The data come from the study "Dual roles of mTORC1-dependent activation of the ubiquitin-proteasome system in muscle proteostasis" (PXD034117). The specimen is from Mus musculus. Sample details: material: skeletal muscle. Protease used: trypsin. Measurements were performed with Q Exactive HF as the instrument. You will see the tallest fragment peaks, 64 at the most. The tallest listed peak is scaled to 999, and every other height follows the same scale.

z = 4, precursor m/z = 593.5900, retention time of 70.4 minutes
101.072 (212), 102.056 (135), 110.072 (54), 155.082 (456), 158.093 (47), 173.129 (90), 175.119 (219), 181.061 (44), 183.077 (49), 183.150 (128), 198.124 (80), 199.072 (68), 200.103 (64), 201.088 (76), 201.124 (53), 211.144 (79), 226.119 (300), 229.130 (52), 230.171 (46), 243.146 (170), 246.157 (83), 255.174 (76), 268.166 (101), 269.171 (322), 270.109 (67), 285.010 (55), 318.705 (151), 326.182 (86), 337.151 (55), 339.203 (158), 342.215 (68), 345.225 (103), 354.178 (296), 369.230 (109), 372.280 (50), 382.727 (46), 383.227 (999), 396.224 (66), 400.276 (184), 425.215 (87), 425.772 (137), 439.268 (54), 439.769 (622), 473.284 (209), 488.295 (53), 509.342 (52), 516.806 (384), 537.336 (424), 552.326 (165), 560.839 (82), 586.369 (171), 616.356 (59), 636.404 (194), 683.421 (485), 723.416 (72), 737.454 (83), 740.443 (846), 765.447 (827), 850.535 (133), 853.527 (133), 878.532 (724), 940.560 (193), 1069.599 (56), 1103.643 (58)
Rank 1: (+229.16)-GIHVEIPGAQAESLGPLQVAR
Match confidence: 99%
Formula: C102[13C]4H176N29[15N]O31
Theoretical neutral mass: 2370.3222 Da
Intensity explained: 90%
Backbone bonds with an ion: 19 of 20
Measured neutral mass: 2370.331 Da
Marked peaks: 101.072 (immonium Q); 102.056 (immonium E); 110.072 (immonium H); 155.082 (int. PG); 158.093 (y1-NH3+); 173.129 (int. SL-CO); 175.119 (y1+); 183.077 (int. AE-H2O); 183.150 (int. IP-CO); 200.103 (int. AQ); 201.088 (int. AE); 201.124 (int. SL); 211.144 (int. IP); 226.119 (int. PGA); 229.130 (y2-NH3+); 230.171 (cleaved tag); 246.157 (y2+); 268.166 (int. IPG); 269.171 (b3++); 318.705 (b4++); 339.203 (int. PLQ); 342.215 (y6++); 345.225 (y3+); 354.178 (int. PGAQ); 372.280 (a2+); 383.227 (b5++); 396.224 (int. GPLQ); 400.276 (b2+); 425.215 (int. PGAQA); 439.769 (b6++); 473.284 (y4+); 488.295 (b7++); 509.342 (a3+); 516.806 (b8++); 537.336 (b3+); 552.326 (b9++); 586.369 (y5+); 616.356 (b10++); 636.404 (b4+); 683.421 (y6+); 723.416 (y7-NH3+); 737.454 (a5+); 740.443 (y7+); 765.447 (b5+); 850.535 (a6+); 853.527 (y8+); 878.532 (b6+); 940.560 (y9+); 1069.599 (y10+); 1103.643 (b9+)